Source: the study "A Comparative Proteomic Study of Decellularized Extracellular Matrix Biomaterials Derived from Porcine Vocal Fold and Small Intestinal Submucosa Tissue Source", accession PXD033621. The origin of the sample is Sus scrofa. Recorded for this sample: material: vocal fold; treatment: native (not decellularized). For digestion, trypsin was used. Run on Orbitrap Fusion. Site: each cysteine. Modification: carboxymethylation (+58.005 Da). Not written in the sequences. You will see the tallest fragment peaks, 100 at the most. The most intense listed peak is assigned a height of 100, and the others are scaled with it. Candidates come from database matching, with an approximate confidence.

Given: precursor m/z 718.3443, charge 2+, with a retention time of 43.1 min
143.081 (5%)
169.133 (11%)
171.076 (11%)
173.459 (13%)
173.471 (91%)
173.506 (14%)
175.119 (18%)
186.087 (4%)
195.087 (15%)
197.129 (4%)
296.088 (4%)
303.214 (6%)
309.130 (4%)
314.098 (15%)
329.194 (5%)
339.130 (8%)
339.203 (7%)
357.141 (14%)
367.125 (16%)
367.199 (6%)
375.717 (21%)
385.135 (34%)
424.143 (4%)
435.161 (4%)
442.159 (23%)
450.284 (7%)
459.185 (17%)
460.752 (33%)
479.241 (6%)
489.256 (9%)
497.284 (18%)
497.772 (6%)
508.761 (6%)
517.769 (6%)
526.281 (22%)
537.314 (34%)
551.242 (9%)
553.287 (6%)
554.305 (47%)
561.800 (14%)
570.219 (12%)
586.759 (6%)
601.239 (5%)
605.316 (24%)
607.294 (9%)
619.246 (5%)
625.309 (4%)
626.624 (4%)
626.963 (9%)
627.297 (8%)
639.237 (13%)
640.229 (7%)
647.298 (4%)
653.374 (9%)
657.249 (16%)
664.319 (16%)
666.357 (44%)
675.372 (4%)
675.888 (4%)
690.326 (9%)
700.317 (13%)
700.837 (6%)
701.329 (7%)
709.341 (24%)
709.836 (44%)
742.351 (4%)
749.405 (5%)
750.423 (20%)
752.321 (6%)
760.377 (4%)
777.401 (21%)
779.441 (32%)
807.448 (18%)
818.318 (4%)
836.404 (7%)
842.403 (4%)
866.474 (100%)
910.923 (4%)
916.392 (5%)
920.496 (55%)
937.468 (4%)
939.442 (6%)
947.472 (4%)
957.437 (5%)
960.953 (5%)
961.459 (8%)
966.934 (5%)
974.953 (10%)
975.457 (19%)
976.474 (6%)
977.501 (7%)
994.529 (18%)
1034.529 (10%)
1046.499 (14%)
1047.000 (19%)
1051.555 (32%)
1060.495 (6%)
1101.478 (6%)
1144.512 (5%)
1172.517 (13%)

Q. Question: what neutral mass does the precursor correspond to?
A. The neutral mass is 1434.674 Da, from (m/z − 1.00728) × 2.

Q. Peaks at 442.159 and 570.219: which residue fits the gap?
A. Subtraction gives 128.060, which matches the residue mass of glutamine (Q) (128.059).

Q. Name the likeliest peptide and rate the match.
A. [Gln->pyro-Glu]-QDSAGQSLESFKR 99%

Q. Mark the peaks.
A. 175.119 y(1), 303.214 y(2), 450.284 y(3), 537.314 y(4), 666.357 y(5), 779.441 y(6), 866.474 y(7), 994.529 y(8), 497.772 y(8)++, 1051.555 y(9), 526.281 y(9)++, 561.800 y(10)++, 605.316 y(11)++, 314.098 b(3), 385.135 b(4), 442.159 b(5), 570.219 b(6), 657.249 b(7), 977.501 y(8)-NH3, 489.256 y(8)-NH3++, 1034.529 y(9)-NH3, 517.769 y(9)-NH3++, 553.287 y(10)-NH3++, 296.088 b(3)-H2O, 367.125 b(4)-H2O, 424.143 b(5)-H2O, 639.237 b(7)-H2O, 752.321 b(8)-H2O, 357.141 a(4), 709.341 p-H2O++, 709.836 p-NH3++, 186.087 int GQ

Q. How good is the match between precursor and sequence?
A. The calculated m/z is 718.3442, so the error is +0.1 ppm.

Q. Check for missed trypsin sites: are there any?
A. Cleavage did not occur after K12; the total is 1.